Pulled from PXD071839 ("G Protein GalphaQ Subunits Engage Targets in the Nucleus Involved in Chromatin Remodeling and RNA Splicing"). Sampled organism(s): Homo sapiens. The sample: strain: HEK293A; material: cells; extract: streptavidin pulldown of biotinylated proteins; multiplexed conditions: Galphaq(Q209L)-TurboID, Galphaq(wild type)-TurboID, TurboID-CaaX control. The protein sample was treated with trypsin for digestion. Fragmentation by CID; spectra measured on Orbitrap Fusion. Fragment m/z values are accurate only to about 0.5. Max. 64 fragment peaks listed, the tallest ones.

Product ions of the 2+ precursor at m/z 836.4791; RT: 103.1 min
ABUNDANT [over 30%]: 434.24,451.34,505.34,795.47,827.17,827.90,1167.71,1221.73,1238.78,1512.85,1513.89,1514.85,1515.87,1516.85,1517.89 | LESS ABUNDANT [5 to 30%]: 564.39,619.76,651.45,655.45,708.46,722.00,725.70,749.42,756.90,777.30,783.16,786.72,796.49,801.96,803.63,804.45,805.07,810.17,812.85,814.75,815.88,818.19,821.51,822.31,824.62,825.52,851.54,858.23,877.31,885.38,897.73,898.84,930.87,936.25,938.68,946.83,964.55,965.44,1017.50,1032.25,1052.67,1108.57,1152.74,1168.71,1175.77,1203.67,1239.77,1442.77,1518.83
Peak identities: b_1 at 434.24, y_1 at 451.34, b_2 at 505.34, y_2 at 564.39, y_3 at 651.45, y_4 at 708.46, b_4 at 749.42, y_5 at 795.47, y_5 isotope at 796.49, parent-18^2+ at 827.90, b_6 at 964.55, b_6 isotope at 965.44, y_7-18 at 1052.67, b_8 at 1108.57, y_8 at 1167.71, y_8 isotope at 1168.71, b_9-18 at 1203.67, b_9 at 1221.73, y_9 at 1238.78, y_9 isotope at 1239.77
Candidate: (tmtpro)-EAPFQSGSLK(tmtpro) (prob. 0.99)
Modifications: a TMTpro tag on the N-terminus and a TMTpro tag on K10; Formula: C63[13C]14H124N14[15N]4O22; Theoretical neutral mass: 1670.9489 Da; Mass error: -3.1 ppm; Share of listed intensity explained: 38%; Bond coverage: 8 of 9; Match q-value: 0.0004; Protein: Ras association domain-containing protein 8 (RASSF8, Q8NHQ8); Taxon: Homo sapiens; Residues the ladder does not order: P3-F4